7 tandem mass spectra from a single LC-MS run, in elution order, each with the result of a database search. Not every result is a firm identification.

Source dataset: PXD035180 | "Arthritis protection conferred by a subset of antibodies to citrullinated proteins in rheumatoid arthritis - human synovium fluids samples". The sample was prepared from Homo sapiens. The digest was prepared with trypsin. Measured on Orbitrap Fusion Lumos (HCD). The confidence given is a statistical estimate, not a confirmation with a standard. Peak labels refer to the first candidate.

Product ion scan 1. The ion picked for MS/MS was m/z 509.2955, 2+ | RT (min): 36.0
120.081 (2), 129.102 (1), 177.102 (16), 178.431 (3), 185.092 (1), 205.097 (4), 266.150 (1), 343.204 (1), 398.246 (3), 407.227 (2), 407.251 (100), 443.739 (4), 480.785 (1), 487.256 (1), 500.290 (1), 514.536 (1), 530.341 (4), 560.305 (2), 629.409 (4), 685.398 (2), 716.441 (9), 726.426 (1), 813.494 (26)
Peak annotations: 120.081 = Imm-F, 129.102 = y1-H2O, 177.102 = a2, 185.092 = internal PS, 205.097 = b2, 398.246 = y8-H2O++, 407.251 = y8++, 480.785 = y9++, 500.290 = precursor-H2O++, 530.341 = y5, 629.409 = y6, 716.441 = y7, 813.494 = y8
Possible identities:
  GFPSVLRGGK | 0.99

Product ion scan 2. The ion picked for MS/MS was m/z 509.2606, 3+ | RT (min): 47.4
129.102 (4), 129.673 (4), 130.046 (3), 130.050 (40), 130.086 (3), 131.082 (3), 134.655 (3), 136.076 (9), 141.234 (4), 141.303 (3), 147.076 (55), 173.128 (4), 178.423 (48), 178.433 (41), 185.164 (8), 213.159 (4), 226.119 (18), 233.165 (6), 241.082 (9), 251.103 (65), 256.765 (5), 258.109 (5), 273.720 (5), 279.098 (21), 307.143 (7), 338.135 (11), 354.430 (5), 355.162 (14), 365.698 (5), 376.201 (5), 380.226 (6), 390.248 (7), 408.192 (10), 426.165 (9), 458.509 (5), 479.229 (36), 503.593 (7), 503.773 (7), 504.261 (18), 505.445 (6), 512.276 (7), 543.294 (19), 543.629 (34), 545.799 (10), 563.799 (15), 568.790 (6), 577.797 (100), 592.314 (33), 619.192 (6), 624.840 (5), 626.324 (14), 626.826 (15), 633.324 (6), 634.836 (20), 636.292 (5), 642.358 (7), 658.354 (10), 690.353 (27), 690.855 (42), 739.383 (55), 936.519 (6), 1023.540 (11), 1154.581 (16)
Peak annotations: 130.050 = y1-NH3, 147.076 = y1, 258.109 = y2-NH3, 355.162 = y3-NH3, 504.261 = b8++, 543.294 = b5-CH4SO, 568.790 = b9-H2O++, 577.797 = b9++, 626.324 = b10++, 626.826 = b10++ isotope, 690.353 = b11++, 690.855 = b11++ isotope, 1154.581 = b9
Possible identities:
  MSM(+15.99)KIRPFFPQQ | 0.65
  M(+15.99)SMKIRPFFPQQ | 0.25
The site of the modification is ambiguous.
Likely interfering peptide: DYFIATC(+57.02)K (2+), giving 279.098 = b2, 307.143 = y2, 408.192 = y3, 426.165 = b3, 479.229 = y4, 592.314 = y5, 739.383 = y6

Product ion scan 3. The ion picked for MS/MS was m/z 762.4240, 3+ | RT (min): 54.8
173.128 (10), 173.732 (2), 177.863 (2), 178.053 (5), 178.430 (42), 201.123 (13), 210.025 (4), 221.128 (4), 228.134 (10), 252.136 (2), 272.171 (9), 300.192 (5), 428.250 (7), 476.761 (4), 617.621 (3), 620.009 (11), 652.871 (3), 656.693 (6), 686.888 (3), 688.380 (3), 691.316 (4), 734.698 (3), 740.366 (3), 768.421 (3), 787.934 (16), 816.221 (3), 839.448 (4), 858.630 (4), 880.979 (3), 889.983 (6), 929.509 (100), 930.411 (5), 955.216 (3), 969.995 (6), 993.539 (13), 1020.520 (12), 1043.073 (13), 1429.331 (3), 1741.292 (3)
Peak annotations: 173.128 = a2, 201.123 = b2, 228.134 = internal VQ, 300.192 = b3, 428.250 = b4, 476.761 = y8++, 652.871 = y12++, 688.380 = y13++, 768.421 = b8, 787.934 = y16++, 880.979 = y18++, 929.509 = y19++, 993.539 = y20++, 1043.073 = y21++
Possible identities:
  TVVQPSVGAAAGPVVPPC(+57.02)PGRIR | 0.90

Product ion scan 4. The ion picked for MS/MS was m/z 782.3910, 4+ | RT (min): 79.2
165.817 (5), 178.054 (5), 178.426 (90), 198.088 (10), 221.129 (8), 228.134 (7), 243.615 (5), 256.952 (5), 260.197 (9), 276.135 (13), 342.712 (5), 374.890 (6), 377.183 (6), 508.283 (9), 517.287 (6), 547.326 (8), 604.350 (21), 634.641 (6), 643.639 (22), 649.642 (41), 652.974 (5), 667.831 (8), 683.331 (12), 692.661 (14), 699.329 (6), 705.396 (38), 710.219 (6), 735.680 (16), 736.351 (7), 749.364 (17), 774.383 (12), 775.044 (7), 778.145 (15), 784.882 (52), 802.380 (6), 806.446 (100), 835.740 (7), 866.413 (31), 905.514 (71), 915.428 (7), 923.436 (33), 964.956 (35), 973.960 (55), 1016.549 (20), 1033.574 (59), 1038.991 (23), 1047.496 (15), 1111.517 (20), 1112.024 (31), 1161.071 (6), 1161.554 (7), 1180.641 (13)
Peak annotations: 228.134 = internal QV, 260.197 = y2, 276.135 = internal FQ, 377.183 = internal TFQ, 508.283 = y10-H2O++, 517.287 = y10++, 547.326 = y5, 604.350 = y6, 649.642 = b16+++, 667.831 = b11++, 705.396 = y7, 749.364 = b12++, 784.882 = b13++, 806.446 = y8, 866.413 = b14++, 905.514 = y9, 923.436 = b15++, 964.956 = b16-H2O++, 973.960 = b16++, 1016.549 = y10-NH3, 1033.574 = y10, 1047.496 = b17++, 1111.517 = b18++, 1112.024 = b18++ isotope, 1180.641 = y11
Possible identities:
  ERAQKVVTFC(+57.02)DYAYNTFQVTTGGMVLK | 0.99

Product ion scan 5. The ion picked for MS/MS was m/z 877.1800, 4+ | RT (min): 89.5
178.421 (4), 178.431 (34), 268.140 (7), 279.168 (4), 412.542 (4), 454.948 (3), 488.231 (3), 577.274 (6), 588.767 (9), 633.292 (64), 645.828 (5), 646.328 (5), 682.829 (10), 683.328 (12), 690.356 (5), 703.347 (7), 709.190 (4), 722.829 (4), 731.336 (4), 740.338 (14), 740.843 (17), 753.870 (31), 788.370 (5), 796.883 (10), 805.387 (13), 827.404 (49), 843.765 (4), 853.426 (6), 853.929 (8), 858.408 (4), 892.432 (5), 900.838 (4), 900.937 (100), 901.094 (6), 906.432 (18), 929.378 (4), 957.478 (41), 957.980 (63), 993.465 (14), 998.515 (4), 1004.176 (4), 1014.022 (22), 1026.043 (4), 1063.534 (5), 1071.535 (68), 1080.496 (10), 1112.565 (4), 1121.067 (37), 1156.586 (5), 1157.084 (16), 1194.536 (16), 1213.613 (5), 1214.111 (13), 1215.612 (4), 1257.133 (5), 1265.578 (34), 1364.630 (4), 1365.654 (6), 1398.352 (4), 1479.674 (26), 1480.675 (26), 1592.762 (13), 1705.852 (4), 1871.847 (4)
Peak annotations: 268.140 = b2, 488.231 = b9-H2O++, 577.274 = b5, 588.767 = b11-H2O++, 633.292 = b12++, 645.828 = y11++, 646.328 = y11++ isotope, 682.829 = b13++, 683.328 = b13++ isotope, 690.356 = b6, 703.347 = y12++, 731.336 = b14-H2O++, 740.338 = b14++, 740.843 = b14++ isotope, 753.870 = y13++, 796.883 = b15++, 805.387 = b7, 827.404 = y14++, 853.426 = b16++, 853.929 = b16++ isotope, 892.432 = y15-NH3++, 900.937 = y15++, 906.432 = b8, 957.478 = y16++, 957.980 = y16++ isotope, 993.465 = b9, 1014.022 = y17++, 1071.535 = y18++, 1080.496 = b10, 1112.565 = y19-NH3++, 1121.067 = y19++, 1156.586 = y20++, 1194.536 = b11, 1213.613 = y21++, 1214.111 = y21++ isotope, 1257.133 = y22++, 1265.578 = b12, 1364.630 = b13, 1479.674 = b14, 1480.675 = b14 isotope, 1592.762 = b15, 1705.852 = b16
Possible identities:
  (-17.03)-QRPPDLDTSSNAVDLLFFTDESGDSRGWKLR | 0.99

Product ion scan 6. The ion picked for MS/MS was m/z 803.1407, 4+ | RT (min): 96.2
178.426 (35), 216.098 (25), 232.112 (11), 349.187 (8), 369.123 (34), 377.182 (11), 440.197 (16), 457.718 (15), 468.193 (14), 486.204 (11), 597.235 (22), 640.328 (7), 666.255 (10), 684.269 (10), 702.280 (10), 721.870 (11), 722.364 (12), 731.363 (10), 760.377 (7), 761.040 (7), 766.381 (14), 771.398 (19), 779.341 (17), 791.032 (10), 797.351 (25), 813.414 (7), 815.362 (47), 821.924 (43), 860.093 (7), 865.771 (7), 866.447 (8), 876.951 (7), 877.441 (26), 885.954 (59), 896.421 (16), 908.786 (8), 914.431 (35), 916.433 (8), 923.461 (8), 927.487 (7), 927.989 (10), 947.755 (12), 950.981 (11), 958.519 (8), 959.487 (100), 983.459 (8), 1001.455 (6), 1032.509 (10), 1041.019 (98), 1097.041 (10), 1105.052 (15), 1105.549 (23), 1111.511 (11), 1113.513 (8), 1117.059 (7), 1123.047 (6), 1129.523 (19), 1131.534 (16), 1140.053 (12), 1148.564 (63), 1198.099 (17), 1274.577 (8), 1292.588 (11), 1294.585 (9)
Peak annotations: 216.098 = internal SQ, 349.187 = internal YGK, 369.123 = b3-H2O, 377.182 = internal FQT, 468.193 = b4-H2O, 486.204 = b4, 597.235 = b5-H2O, 684.269 = b6-H2O, 702.280 = b6, 721.870 = y12++, 771.398 = y13++, 797.351 = b7-H2O, 813.414 = y14-NH3++, 815.362 = b7, 821.924 = y14++, 865.771 = y22+++, 876.951 = y15-H2O++, 877.441 = y15-NH3++, 885.954 = y15++, 896.421 = b8-H2O, 908.786 = y23+++, 914.431 = b8, 927.487 = y16-CH4SO++, 927.989 = y16-CH4SO++ isotope, 950.981 = y16-NH3++, 959.487 = y16++, 983.459 = b9-H2O, 1001.455 = b9, 1032.509 = y17-NH3++, 1041.019 = y17++, 1105.052 = y18++, 1105.549 = y18++ isotope, 1111.511 = b10-H2O, 1129.523 = b10, 1140.053 = y19-NH3++, 1148.564 = y19++, 1198.099 = y20++, 1274.577 = b11-H2O, 1292.588 = b11
Possible identities:
  EPC(+57.02)VESLVSQYFQTVTDYGKDLM(+15.99)EKVK | 0.90

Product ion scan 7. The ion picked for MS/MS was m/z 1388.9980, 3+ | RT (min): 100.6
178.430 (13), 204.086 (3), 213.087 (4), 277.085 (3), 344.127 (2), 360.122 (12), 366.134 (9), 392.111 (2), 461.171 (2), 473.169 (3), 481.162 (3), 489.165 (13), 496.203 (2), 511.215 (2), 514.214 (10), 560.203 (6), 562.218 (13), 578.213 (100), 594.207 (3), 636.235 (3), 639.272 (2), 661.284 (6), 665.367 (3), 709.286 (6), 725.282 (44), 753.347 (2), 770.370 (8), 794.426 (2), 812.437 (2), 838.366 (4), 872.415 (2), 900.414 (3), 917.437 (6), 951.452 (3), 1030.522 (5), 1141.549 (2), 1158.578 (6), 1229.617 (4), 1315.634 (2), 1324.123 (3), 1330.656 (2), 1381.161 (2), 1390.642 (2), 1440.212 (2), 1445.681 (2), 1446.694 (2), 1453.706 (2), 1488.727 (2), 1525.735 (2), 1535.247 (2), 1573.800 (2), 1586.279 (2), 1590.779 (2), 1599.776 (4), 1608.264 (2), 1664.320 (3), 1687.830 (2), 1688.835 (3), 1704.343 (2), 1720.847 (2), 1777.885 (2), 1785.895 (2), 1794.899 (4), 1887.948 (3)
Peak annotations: 213.087 = internal PD, 277.085 = internal M(+15.99)E, 360.122 = internal PDM(+15.99), 366.134 = y3, 392.111 = internal DM(+15.99)E, 481.162 = y4, 489.165 = internal PDM(+15.99)E, 514.214 = y5-CH4SO, 560.203 = y5-H2O, 578.213 = y5, 661.284 = y6-CH4SO, 725.282 = y6, 753.347 = b7-NH3, 770.370 = b7, 838.366 = y7, 900.414 = b8-NH3, 917.437 = b8, 951.452 = y8, 1030.522 = b9, 1141.549 = b10-NH3, 1158.578 = b10, 1229.617 = b11, 1330.656 = b12, 1445.681 = b13, 1446.694 = b13 isotope, 1453.706 = b27-NH3++, 1525.735 = b29-NH3++, 1573.800 = b14, 1664.320 = b31++, 1687.830 = b15, 1688.835 = b15 isotope, 1720.847 = b32++, 1785.895 = b33-NH3++, 1887.948 = b17
Possible identities:
  LEQGENVFLQATDKNSLLGM(+15.99)EGANSIFSGFLLFPDM(+15.99)EA | 0.90